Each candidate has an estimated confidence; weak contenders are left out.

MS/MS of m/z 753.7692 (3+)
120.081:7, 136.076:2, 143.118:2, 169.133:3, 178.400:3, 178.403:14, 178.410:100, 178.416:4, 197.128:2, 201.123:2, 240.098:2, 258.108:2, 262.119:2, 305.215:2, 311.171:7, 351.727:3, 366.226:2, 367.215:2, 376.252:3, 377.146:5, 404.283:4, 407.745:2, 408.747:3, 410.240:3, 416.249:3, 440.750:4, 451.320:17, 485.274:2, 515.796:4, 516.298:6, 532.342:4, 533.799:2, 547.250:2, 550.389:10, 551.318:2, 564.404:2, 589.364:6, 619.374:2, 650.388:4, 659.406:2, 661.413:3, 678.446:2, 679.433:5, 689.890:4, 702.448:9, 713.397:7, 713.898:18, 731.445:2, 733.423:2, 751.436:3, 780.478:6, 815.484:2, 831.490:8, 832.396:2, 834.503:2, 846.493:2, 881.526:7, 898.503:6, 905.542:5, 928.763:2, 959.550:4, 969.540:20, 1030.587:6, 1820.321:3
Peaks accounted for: [(451.320, "y1"), (550.389, "y2"), (679.433, "y3"), (780.478, "y4"), (881.526, "y5"), (551.318, "b2"), (650.388, "b3"), (751.436, "b4"), (898.503, "b5"), (969.540, "b6"), (733.423, "b4-H2O"), (834.503, "b5-CH4SO"), (905.542, "b6-CH4SO"), (311.171, "int PVN"), (410.240, "int PVNV"), (120.081, "immonium F"), (305.215, "intact tag")]
Call: [TMTpro]-M[Oxidation]VVTFAPVNVTTEVK[TMTpro] [0.98]
Matched intensity: 28% | Cleavages seen: 10 of 14 | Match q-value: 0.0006 | Observed mass: 2258.286 Da | Peptide ends: one end was not made by the enzyme

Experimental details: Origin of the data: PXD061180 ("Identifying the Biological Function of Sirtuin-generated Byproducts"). Biological source: Homo sapiens. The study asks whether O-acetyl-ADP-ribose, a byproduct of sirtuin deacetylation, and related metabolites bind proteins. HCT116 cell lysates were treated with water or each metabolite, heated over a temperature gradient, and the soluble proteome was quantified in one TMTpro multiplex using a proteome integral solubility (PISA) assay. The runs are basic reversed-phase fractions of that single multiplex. Conditions of this sample: strain: HCT116; material: cell lysate; extract: soluble fraction after 48-58 °C heat gradient; multiplexed treatments: water control, O-acetyl-ADP-ribose, ADP-ribose, nicotinamide, NAD, AMP (1 mM each). Digestion: trypsin. Fragment spectra were generated by HCD and measured on Orbitrap Fusion Lumos.